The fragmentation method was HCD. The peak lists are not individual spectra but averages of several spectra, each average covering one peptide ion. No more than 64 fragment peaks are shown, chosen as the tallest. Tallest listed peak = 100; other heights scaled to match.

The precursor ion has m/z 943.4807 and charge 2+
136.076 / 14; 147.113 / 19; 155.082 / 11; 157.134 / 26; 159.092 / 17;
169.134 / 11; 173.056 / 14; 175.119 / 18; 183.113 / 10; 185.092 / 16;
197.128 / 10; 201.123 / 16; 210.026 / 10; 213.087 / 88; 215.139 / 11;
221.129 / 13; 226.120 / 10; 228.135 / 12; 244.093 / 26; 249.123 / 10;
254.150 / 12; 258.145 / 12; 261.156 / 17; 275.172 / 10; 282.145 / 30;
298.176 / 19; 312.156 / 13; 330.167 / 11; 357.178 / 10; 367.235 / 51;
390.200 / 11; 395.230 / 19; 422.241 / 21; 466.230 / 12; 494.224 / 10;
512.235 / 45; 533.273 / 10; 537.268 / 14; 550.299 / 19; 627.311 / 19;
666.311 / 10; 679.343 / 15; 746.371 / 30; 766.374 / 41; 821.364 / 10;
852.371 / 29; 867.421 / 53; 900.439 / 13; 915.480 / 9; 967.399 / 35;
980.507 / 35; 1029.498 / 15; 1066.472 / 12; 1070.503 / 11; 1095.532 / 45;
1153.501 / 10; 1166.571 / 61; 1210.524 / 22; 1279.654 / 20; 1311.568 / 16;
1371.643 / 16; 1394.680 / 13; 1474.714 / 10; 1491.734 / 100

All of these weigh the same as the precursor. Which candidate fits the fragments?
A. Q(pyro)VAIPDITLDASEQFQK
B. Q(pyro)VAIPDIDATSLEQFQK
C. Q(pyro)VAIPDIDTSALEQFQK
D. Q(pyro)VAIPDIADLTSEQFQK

D

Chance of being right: 0.99
Peak labels: y13 (1491.734), int PD (213.087), y10 (1166.571), y7 (867.421), a4 (367.235), int PDIAD (512.235), y9 (1095.532), y6 (766.374), y8 (980.507), y13^2+ (746.371), b3 (282.145), y3 (422.241), y11 (1279.654), y4 (550.299), y1 (147.113), b4 (395.230), int PD-CO (185.092), y5 (679.343), int DLT-H2O (312.156), y12 (1394.680), a3 (254.150), y2-NH3 (258.145), int DLT (330.167), int LT (215.139), y4-NH3 (533.273), a2 (183.113), y2 (275.172), int LT-H2O (197.128), y13-NH3 (1474.714)